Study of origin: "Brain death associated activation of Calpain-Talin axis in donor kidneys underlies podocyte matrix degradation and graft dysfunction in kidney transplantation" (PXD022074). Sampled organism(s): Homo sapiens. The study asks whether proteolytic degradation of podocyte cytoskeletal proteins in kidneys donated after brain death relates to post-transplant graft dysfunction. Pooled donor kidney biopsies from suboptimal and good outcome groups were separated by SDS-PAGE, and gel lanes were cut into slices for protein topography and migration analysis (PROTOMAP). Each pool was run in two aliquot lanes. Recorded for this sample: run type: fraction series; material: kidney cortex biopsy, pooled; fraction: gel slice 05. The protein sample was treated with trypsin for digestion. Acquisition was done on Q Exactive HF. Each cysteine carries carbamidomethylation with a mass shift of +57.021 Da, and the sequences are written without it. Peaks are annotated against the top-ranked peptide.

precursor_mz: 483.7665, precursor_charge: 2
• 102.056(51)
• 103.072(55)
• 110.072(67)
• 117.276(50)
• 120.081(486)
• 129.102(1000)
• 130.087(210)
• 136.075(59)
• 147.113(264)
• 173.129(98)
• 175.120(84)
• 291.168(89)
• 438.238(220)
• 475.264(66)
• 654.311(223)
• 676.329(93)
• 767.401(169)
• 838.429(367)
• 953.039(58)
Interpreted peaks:
147.113  y1 +K
291.168  y3 +GS
438.238  y4 +F
654.311  y6 +SE
767.401  y7 +L
838.429  y8 +A
129.102  y1-H2O
130.087  y1-NH3
102.056  immonium E
120.081  immonium F
Putative IDs:
* KALSEFGSK - near certain
PTMs: none
Intensity explained: 83%
Backbone bonds with an ion: 6 of 8
Protein match: Cytoskeleton-associated protein 5 (CKAP5, Q14008)
Organism: Homo sapiens
Measured neutral mass: 965.518 Da